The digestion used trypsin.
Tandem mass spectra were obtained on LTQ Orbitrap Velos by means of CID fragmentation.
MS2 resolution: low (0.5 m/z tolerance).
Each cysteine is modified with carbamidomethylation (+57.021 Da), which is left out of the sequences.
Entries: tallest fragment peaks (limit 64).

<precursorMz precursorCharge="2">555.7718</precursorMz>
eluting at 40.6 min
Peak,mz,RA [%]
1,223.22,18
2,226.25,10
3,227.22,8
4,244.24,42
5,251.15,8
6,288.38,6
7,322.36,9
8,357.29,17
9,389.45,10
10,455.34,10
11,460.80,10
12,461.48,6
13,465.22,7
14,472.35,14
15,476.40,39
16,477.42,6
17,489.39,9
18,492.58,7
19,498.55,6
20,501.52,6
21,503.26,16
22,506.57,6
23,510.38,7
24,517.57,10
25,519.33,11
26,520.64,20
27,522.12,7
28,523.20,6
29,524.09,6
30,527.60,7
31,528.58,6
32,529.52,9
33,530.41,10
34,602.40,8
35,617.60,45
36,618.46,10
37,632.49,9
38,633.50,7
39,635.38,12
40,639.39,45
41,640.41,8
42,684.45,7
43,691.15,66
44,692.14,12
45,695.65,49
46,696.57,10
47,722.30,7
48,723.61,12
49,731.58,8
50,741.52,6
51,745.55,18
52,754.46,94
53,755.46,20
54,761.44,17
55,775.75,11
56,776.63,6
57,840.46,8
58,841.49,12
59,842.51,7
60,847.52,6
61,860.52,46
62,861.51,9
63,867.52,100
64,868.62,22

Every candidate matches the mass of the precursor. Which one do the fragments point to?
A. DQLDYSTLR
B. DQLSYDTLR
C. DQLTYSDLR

Option A. The number of matched b and y ions is 12 for A, 8 for B and 6 for C.

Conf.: 0.99
Peak labels: b2-H2O (226.25) | b2 (244.24) | y2 (288.38) | b3 (357.29) | y3 (389.45) | b4-NH3 (455.34) | b4 (472.35) | y4 (476.40) | y4 M+1 (477.42) | y8++ (498.55) | b5 (635.38) | y5 (639.39) | y5 M+1 (640.41) | b6 (722.30) | y6 (754.46) | y6 M+1 (755.46) | y7 (867.52) | y7 M+1 (868.62)